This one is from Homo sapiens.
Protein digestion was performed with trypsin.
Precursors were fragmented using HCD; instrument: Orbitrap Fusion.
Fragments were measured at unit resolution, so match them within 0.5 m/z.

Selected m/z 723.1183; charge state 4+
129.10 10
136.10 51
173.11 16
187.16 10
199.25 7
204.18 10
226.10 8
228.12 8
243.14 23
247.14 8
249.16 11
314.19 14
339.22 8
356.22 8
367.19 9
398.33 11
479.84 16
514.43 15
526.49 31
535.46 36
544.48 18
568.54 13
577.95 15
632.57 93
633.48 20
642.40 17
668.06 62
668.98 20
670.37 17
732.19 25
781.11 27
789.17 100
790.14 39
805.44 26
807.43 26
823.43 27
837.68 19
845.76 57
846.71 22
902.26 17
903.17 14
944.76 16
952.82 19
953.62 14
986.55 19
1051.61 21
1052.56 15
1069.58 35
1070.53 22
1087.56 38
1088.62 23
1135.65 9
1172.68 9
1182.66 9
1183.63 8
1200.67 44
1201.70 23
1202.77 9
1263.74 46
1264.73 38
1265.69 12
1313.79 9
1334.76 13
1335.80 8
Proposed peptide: EFVRQYYTLLNQAPDMLHRFYGK (confidence 99%)
PTMs: none | Theoretical neutral mass: 2888.4432 Da | Share of listed intensity explained: 67% | Backbone bonds with an ion: 13 of 22 | Order not shown by the fragments: E1-Y6, P14-D15, M16-L17, R19-F20, G22-K23
Ions assigned:
* 129.10 = y1-H2O
* 136.10 = Y immonium
* 187.16 = y2-NH3
* 204.18 = y2
* 249.16 = a2
* 367.19 = y3
* 526.49 = y13 3+ or y8 2+
* 544.48 = b8 2+
* 632.57 = y10 2+
* 642.40 = b5-H2O
* 668.06 = y11 2+
* 670.37 = y5
* 732.19 = y12 2+
* 789.17 = y13 2+
* 807.43 = y6
* 823.43 = b6
* 845.76 = y14 2+
* 902.26 = y15 2+
* 952.82 = y16 2+
* 986.55 = b7
* 1051.61 = y8
* 1052.56 = y8 isotope
* 1069.58 = b8-H2O
* 1087.56 = b8
* 1088.62 = b8 isotope
* 1172.68 = a9
* 1182.66 = b9-H2O
* 1200.67 = b9
* 1201.70 = b9 isotope
* 1263.74 = y10
* 1264.73 = y10 isotope
* 1313.79 = b10
* 1334.76 = y11
* 1335.80 = y11 isotope